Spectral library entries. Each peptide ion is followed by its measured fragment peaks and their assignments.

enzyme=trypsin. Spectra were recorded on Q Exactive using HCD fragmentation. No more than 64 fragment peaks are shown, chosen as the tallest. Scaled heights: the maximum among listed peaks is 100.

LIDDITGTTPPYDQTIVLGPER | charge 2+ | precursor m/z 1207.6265
175.119	3	y1
199.180	3	a2
215.139	1	int IT
227.175	3	b2
342.202	2	b3
343.161	1	?
344.144	5	int IDD
401.213	4	y3
427.181	3	?
445.191	3	int DDIT
457.228	17	b4
458.235	24	y4
473.202	1	int PPYD
540.266	6	?
542.318	6	a5
558.275	5	?
570.314	5	b5
571.321	14	y5
585.250	2	?
597.286	2	?
615.297	2	?
643.368	1	?
651.295	2	?
653.351	3	b6-H2O
668.285	2	?
670.388	12	y6
671.370	7	?
680.323	2	?
686.295	3	?
698.335	4	?
710.371	2	b7-H2O
716.346	3	?
728.381	3	b7
742.889	17	y13^2+
754.392	2	?
781.369	5	?
783.478	2	y7
793.408	2	y14^2+
799.382	7	?
811.417	5	b8-H2O
815.391	2	?
817.392	5	?
829.429	3	b8
868.441	2	?
884.507	3	?
894.454	7	?
912.465	14	b9-H2O
930.475	5	b9
1012.577	7	y9
1027.544	2	?
1127.602	3	y10
1189.613	3	?
1387.718	7	y12
1466.764	2	y13-H2O
1467.755	2	y13-NH3
1484.458	1	?
1484.772	100	y13
1585.819	18	y14
1686.865	6	y15
1725.876	1	y16-H2O
1726.877	2	y16-H2O M+1
1743.889	13	y16
1826.928	2	?
1844.935	13	y17
Conf.: 99%

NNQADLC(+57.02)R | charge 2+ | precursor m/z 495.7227
70.066	33	?
72.081	54	?
74.061	22	?
84.045	38	imm Q-NH3
84.081	14	?
86.097	41	imm L/I
87.056	33	a1
88.040	39	imm D
96.820	25	?
101.071	44	imm Q
102.056	21	?
110.071	13	?
129.065	17	?
129.102	17	?
143.118	86	?
145.097	85	?
147.076	13	?
171.149	38	?
173.092	92	?
175.119	56	y1
184.072	21	?
187.144	54	?
195.040	15	?
195.076	28	?
199.144	41	?
212.067	32	b2-NH3
213.087	54	?
229.094	33	b2
240.098	31	?
278.152	13	?
302.134	25	?
323.097	16	?
335.148	26	y2
335.683	15	?
340.125	25	b3-NH3
357.149	15	b3
372.676	15	y6-H2O^2+
375.236	22	?
410.684	71	?
416.683	26	?
417.221	16	?
421.184	15	?
421.680	12	?
448.234	57	y3
487.258	11	?
503.293	23	?
530.305	25	?
560.314	100	?
563.260	65	y4
577.328	15	?
613.265	11	?
634.296	91	y5
671.349	14	?
688.374	55	?
691.298	15	?
693.366	12	?
745.331	17	y6-NH3
762.361	51	y6
776.333	31	?
780.402	38	?
790.372	27	?
817.413	39	?
820.353	22	?
886.385	21	?
Conf.: 99%

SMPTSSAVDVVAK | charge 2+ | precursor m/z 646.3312
96.821	5	?
101.071	39	?
120.081	3	?
129.102	6	y1-H2O
143.081	20	?
147.113	7	y1
169.134	7	?
171.113	13	?
175.119	4	?
181.097	4	?
191.085	30	a2
197.128	6	?
199.107	19	?
201.123	3	y2-NH3
214.155	100	?
215.138	4	?
218.150	12	y2
219.080	11	b2
242.150	24	?
243.133	3	?
268.128	4	?
283.139	3	?
311.170	3	?
317.218	4	y3
329.183	4	?
345.224	6	?
346.226	6	?
347.137	15	?
347.191	4	?
371.191	4	?
387.158	3	?
416.286	3	y4
460.223	4	?
519.282	4	?
528.287	8	y11-H2O^2+
531.312	3	y5
533.271	7	?
537.295	76	y11^2+
543.272	4	?
561.266	3	?
630.381	5	y6
637.316	3	?
658.306	3	?
662.315	3	?
701.422	5	y7
730.371	27	?
733.350	7	?
788.452	7	y8
831.423	16	?
863.393	3	?
875.482	32	y9
919.412	14	?
920.418	20	?
944.503	15	?
976.529	15	y10
986.498	4	?
1030.440	3	?
1031.444	7	?
1048.458	17	?
1049.460	36	?
1055.550	3	?
1072.565	6	?
1073.583	21	y11
1162.542	5	?
Conf.: 99%

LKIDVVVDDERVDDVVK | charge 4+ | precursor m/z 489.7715
147.113	27	y1
169.097	3	?
171.149	7	?
183.149	3	?
187.107	4	int DV-CO
199.107	2	?
215.103	5	int DV
228.171	3	y2-H2O
229.118	4	int ID
235.652	4	b4^2+
242.186	7	b2
246.181	14	y2
256.165	3	?
262.676	4	?
270.145	4	?
271.188	8	?
279.208	3	?
298.212	5	int VVV
312.210	3	?
314.170	2	int DVV
320.722	4	?
324.228	3	?
328.186	7	int IDV
345.249	10	y3
357.212	3	int KID
371.194	5	?
385.208	3	?
411.261	3	?
415.740	3	y7^2+
427.255	4	int IDVV
428.289	3	?
439.793	3	?
456.281	14	int KIDV
460.278	7	y4
470.299	10	b4
472.700	3	?
480.260	31	y8^2+
484.276	18	?
524.345	7	?
537.773	21	y9^2+
541.370	6	a5
551.353	3	b5-H2O
552.338	4	b5-NH3
555.349	5	?
569.365	50	b5
583.345	4	?
595.287	68	y10^2+
611.423	13	?
615.271	7	?
640.438	3	a6
644.821	100	y11^2+
668.434	21	b6
694.356	11	y12^2+
714.338	5	?
730.296	7	?
781.531	3	?
813.412	4	?
829.368	8	?
845.324	14	?
928.437	3	?
944.394	34	?
1043.463	29	?
1114.541	4	?
1142.533	15	?
Conf.: 99%

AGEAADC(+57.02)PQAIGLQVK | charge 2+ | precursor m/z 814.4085
129.066	11	b2
129.102	4	y1-H2O
130.086	4	y1-NH3
136.515	2	?
147.113	10	y1
187.071	6	int GE
201.087	13	int EA
226.118	3	int PQ
230.114	2	a3
246.181	9	y2
258.108	45	b3
275.135	3	?
276.064	4	int DC(+57.02)
283.139	3	?
284.123	7	?
297.155	3	int PQA
299.171	6	int GLQ
301.150	4	a4
311.135	5	b4-H2O
329.145	28	b4
347.100	6	int ADC(+57.02)
355.161	10	?
356.228	6	y3-H2O
357.212	4	y3-NH3
357.250	3	?
372.188	9	a5
374.239	13	y3
382.172	4	b5-H2O
386.153	3	?
400.183	15	b5
410.239	3	int PQAI
418.139	6	int AADC(+57.02)
426.157	5	?
444.172	5	?
469.204	3	?
470.193	3	?
477.291	7	y9^2+
487.324	7	y4
497.198	11	b6-H2O
515.210	14	b6
532.235	6	?
544.345	58	y5
557.305	5	y10^2+
572.211	3	?
604.205	4	?
657.219	5	?
657.429	20	y6
675.240	15	b7
685.299	3	?
685.855	3	y13^2+
728.465	16	y7
756.335	2	?
805.407	3	parent-H2O^2+
807.471	4	?
856.523	4	y8
900.355	4	b9
953.576	100	y9
971.385	8	b10
1084.467	7	b11
1113.607	36	y10
1228.634	44	y11
1299.672	24	y12
1370.719	4	y13
1371.702	3	?
Conf.: 99%